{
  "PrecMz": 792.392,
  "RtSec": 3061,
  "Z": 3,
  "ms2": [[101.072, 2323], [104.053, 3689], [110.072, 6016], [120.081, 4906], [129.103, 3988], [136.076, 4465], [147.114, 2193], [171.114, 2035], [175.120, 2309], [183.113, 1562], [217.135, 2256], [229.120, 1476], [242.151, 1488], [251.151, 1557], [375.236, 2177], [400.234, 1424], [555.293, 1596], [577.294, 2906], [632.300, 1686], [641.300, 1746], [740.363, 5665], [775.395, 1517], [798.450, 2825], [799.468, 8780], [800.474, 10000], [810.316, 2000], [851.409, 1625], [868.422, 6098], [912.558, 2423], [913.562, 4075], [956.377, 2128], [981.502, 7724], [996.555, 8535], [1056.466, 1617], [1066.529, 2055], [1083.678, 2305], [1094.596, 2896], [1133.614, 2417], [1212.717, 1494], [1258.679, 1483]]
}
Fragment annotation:
Q immonium	101.072
F immonium	120.081
Y immonium	136.076
y1	175.120
a2	217.135
y3	375.236
y5	577.294
b6	632.300
b11++	641.300
y6	740.363
y7-NH3	851.409
y7	868.422
y8	981.502
y9	1094.596
Best match: FPTNTAQDDKYIIQYSDISR
Certainty: probable
Modifications: none | Intensity explained: 38% | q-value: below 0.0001 | From protein: Sigma-like sequence protein 1, mitochondrial (SLS1, P42900) | Protein positions: 591-610 | Organism: Saccharomyces cerevisiae | Residues the ladder does not order: F1-A6, Q7-Y11, S16-D17, I18-S19

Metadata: The sample under study is from Saccharomyces cerevisiae. Conditions of this sample: material: mitochondria; genotype: wild type; method: Orbitrap Exploris 480, DDA positive mode. The enzyme used for digestion was trypsin. Precursor fragmentation: HCD.